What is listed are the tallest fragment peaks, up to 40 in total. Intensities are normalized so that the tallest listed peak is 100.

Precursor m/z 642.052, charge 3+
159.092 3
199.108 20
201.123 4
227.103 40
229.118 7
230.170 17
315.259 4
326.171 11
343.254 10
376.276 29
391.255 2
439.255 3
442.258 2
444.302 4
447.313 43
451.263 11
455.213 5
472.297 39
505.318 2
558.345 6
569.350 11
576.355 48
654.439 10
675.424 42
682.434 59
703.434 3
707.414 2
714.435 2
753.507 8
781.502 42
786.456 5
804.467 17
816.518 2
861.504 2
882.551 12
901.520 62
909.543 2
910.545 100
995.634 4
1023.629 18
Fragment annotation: y1 +K(tmt) at 376.276, y2 +A at 447.313, y3 +E at 576.355, y4 +V at 675.424, y5 +E at 804.467, y6 +P at 901.520, y6++ at 451.263, b1 +(tmt)-I at 343.254, b2 +E at 472.297, b3 +P at 569.350, b4 +L at 682.434, b5 +V at 781.502, b6 +E at 910.545, b7 +I at 1023.629, y3-H2O at 558.345, y5-H2O at 786.456, y6-H2O++ at 442.258, a1 at 315.259, a2 at 444.302, a4 at 654.439, a5 at 753.507, a6 at 882.551, a7 at 995.634, int(EP-CO) at 199.108, int(VE-CO) at 201.123, int(EP) at 227.103, int(VE) at 229.118, int(PEV) at 326.171, int(EPLV) at 439.255, int(PEVE) at 455.213, cleaved tag at 230.170
Plausible peptides:
#1 (tmt)-IEPLVEIPEVEAK(tmt), probability 99%
Mods: a TMT 6/10/11-plex tag on the N-terminus and a TMT 6/10/11-plex tag on K13; Molecular formula: C83[13C]8H152N16[15N]2O26; Calculated mass: 1923.1334 Da; Cleavages seen: 12 of 12; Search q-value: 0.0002; Protein match: A-kinase anchor protein 200 (Akap200, Q9VLL3); Organism: Drosophila melanogaster; Order taken from the database: none

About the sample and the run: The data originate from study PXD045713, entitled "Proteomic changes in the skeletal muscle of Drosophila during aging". The sample derives from Drosophila melanogaster. Sample conditions: run type: fraction series; strain: w1118; material: thorax (skeletal muscle), male; mixed conditions: age 1 week and 8 weeks; fraction: 14. Digestion: trypsin. MS2 spectra: HCD, acquired on Orbitrap Fusion.